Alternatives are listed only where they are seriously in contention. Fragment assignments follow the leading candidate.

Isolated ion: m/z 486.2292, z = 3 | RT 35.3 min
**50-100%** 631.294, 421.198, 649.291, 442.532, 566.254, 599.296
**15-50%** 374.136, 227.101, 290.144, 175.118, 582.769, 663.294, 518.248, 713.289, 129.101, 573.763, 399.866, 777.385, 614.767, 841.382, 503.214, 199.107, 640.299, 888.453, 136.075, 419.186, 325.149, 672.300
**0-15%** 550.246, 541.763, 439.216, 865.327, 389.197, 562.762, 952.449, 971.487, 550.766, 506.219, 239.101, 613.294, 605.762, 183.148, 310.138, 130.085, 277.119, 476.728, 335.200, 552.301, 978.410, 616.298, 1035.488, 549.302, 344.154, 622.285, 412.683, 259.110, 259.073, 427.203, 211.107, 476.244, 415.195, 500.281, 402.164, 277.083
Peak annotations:
175.118  y1 +R
290.144  y2 +D
419.186  y3 +E
566.254  y4 +F
713.289  y5 +M[+15.9949]
841.382  y6 +K
421.198  y6^2
672.300  y10^2
503.214  b4
616.298  b5 +L
402.164  y3-17
649.291  y5-64
777.385  y6-64
389.197  y6-64^2
412.683  y6-17^2
550.246  y8-18^2
614.767  y9-18^2
640.299  y10-64^2
663.294  y10-18^2
183.148  a2
Best hit: LPEM[+31.9898]LKM[+15.9949]FEDR (85%)
Calculated mass: 1455.6738 Da; Error: -5.5 ppm; Intensity explained: 40%; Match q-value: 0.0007; Protein match: Glutathione S-transferase class-mu 26 kDa isozyme (P08515); Organism: Schistosoma japonicum; Measured neutral mass: 1455.666 Da; Order not fixed by the main ion series: P2-M4

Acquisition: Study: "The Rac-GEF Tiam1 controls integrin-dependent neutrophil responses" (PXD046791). Sample organism: Mus musculus. Experimental condition: material: neutrophils; treatment: fMLP; bait GST-Rac1-G15A; extract: GST-Rac1-G15A pull-down, high-pH reversed-phase fractions. Enzymatic digestion was performed using trypsin. Acquired on Orbitrap Fusion Lumos with HCD.